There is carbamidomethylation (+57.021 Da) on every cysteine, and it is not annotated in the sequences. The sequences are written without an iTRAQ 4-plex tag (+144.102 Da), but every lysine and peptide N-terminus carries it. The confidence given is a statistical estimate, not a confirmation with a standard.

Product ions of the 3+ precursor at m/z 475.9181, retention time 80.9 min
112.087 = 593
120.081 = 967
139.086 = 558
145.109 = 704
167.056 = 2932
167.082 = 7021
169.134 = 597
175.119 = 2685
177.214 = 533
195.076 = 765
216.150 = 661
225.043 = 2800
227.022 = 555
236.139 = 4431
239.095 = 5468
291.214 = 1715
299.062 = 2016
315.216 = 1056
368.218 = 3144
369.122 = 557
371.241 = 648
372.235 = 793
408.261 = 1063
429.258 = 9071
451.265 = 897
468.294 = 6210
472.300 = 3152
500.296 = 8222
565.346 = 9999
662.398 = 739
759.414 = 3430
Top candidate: AVGGAPS[Phospho]PPPPVR, probability 99%
PTMs: phosphorylation on S7
Calculated monoisotopic mass: 1424.7299 Da
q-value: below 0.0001
Species: Mus musculus
Matched peaks:
112.087 = 593 <Imm-R-NH3>
120.081 = 967 <unknown>
139.086 = 558 <unknown>
145.109 = 704 <tag ion>
167.056 = 2932 <unknown>
167.082 = 7021 <unknown>
169.134 = 597 <unknown>
175.119 = 2685 <y1>
177.214 = 533 <unknown>
195.076 = 765 <unknown>
216.150 = 661 <b1>
225.043 = 2800 <unknown>
227.022 = 555 <unknown>
236.139 = 4431 <unknown>
239.095 = 5468 <unknown>
291.214 = 1715 <unknown>
299.062 = 2016 <unknown>
315.216 = 1056 <b2>
368.218 = 3144 <unknown>
369.122 = 557 <unknown>
371.241 = 648 <y3>
372.235 = 793 <b3>
408.261 = 1063 <unknown>
429.258 = 9071 <b4>
451.265 = 897 <y4-NH3>
468.294 = 6210 <y4>
472.300 = 3152 <a5>
500.296 = 8222 <b5>
565.346 = 9999 <y5>
662.398 = 739 <y6>
759.414 = 3430 <unknown>

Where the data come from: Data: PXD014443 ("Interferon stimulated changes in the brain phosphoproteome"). Sample species: Mus musculus. The sample: material: primary astrocytes; extract: singly phosphorylated peptides; fraction: 2. The peptides come from proteins digested with trypsin. Recorded on Q Exactive.